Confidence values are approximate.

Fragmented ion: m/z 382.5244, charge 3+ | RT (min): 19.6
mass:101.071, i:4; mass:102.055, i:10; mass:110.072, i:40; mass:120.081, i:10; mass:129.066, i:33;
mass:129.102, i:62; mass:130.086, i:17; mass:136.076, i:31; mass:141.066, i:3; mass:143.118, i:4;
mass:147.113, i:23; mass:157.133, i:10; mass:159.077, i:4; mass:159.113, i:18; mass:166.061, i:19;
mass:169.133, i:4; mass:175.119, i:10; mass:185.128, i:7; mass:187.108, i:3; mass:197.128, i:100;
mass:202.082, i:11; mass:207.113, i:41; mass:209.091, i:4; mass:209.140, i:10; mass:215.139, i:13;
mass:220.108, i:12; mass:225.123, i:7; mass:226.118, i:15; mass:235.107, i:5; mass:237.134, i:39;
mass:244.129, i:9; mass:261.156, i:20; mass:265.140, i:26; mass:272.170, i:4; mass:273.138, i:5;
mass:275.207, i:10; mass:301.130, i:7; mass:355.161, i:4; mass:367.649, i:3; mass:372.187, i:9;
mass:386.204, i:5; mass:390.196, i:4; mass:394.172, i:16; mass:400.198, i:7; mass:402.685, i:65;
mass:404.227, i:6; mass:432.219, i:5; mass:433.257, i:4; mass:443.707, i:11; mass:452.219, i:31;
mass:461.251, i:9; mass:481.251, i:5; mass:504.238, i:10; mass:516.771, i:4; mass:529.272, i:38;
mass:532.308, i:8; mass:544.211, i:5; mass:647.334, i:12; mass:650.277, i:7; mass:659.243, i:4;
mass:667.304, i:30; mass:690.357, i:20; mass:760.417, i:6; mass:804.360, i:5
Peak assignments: 147.11 (y1) | 261.16 (y2) | 390.20 (y3) | 504.24 (y4) | 667.30 (y5) | 804.36 (y6) | 402.69 (y6 2+) | 452.22 (y7 2+) | 129.10 (y1-H2O) | 130.09 (y1-NH3) | 244.13 (y2-NH3) | 372.19 (y3-H2O) | 650.28 (y5-NH3) | 394.17 (y6-NH3 2+) | 443.71 (y7-NH3 2+) | 225.12 (b2-H2O) | 461.25 (b4-H2O) | 102.06 (a1) | 215.14 (a2) | 400.20 (VHY internal) | 544.21 (HYNE internal) | 110.07 (H immonium) | 136.08 (Y immonium)
Best candidate: EIVHYNENK
How sure: secure, 99%
Mods: none
Elemental formula: C50H76N14O17
Calculated monoisotopic mass: 1144.5513 Da
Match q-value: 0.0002
From protein: Carboxypeptidase (Mp_4g14670, A0AAF6B9X8)
Likely co-fragmented peptide: IASNLDAADKK (3+), giving 185.13 (b2) | 275.21 (y2) | 386.20 (b4) | 532.31 (y5) | 647.33 (y6) | 760.42 (y7)

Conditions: The sample was sourced from Marchantia polymorpha. Sample conditions: run type: fraction series; material: thallus with rhizoids; pooled conditions: Tak-1, Tak-2, Mpfer-1, Mpmri-1; extract: strong cation exchange fractionation; fraction: SCX fraction 7. Proteolysis was carried out with trypsin. The instrument in this experiment was Q Exactive Plus; ions were fragmented by HCD.